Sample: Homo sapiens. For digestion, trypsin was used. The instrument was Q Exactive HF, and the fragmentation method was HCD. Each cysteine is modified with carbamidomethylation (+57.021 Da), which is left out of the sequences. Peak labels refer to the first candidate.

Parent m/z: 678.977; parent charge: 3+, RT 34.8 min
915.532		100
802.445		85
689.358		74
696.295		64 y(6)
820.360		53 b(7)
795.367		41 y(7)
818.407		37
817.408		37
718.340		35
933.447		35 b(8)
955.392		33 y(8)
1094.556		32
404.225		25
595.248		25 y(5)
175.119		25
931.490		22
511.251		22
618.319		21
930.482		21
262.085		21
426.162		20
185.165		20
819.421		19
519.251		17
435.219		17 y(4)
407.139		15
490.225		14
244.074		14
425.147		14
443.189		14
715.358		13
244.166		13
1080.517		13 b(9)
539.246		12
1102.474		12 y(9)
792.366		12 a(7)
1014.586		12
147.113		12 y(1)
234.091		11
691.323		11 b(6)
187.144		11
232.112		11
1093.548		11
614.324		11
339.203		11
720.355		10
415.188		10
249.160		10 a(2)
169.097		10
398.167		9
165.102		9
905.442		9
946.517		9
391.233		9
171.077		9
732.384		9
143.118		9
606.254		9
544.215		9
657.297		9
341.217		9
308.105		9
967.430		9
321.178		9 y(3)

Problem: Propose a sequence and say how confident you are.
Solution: LYGHGYEIFCVTCNSSK - confident, 99%

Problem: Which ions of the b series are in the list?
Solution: b6, b7, b8 and b9.

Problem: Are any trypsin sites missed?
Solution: It has none.